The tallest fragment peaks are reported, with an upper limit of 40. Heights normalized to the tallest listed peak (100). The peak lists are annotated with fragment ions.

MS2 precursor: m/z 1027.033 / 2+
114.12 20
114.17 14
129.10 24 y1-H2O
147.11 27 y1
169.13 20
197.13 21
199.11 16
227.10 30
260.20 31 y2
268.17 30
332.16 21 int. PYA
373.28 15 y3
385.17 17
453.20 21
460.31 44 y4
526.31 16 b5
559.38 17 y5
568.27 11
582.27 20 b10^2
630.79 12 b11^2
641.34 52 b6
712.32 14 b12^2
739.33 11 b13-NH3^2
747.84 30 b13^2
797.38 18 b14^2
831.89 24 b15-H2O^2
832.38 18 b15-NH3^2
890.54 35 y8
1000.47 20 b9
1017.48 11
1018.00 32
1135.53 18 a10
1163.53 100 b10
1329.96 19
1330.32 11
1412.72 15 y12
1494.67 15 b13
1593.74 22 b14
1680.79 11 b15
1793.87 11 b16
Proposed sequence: ARQAVDMNNYPYAVSLLK, 99%
Modifications: none
Elemental formula: C91H145N25O27S
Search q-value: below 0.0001
Organism: Akkermansia muciniphila
Order taken from the database: A1-V5, M7-N9

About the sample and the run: The sample is from Akkermansia muciniphila ATCC BAA-835. Sample details: strain: MucT (ATCC BAA-835); material: cells; medium: basal medium; treatment: vehicle control; time: 21 h. The proteins were cleaved with trypsin. Spectra from Orbitrap Exploris 480, fragmentation method HCD.